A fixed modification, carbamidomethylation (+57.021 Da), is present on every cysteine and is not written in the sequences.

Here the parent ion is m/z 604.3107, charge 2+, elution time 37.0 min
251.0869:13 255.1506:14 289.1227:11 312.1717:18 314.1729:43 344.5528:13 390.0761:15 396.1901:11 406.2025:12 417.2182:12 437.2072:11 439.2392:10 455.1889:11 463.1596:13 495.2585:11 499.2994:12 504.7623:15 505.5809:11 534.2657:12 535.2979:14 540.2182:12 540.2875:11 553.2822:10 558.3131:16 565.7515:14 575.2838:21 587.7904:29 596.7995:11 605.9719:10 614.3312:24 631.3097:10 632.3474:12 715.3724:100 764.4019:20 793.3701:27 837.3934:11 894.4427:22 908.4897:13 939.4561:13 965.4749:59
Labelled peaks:
* 894.4427 = y8
* 965.4749 = y9 +A
* 314.1729 = b3 +LEA
Ranking:
- LEAMMLVADSK	0.60
Precursor neutral mass: 1206.607 Da

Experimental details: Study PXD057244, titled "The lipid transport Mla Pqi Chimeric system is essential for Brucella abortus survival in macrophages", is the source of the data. The sample comes from Brucella abortus. Conditions of this sample: material: cell lysate; extract: Strep-tag affinity pull-down of MpcA (MagStrep XT beads). Proteolytic enzyme: trypsin. The spectra were recorded on timsTOF Pro.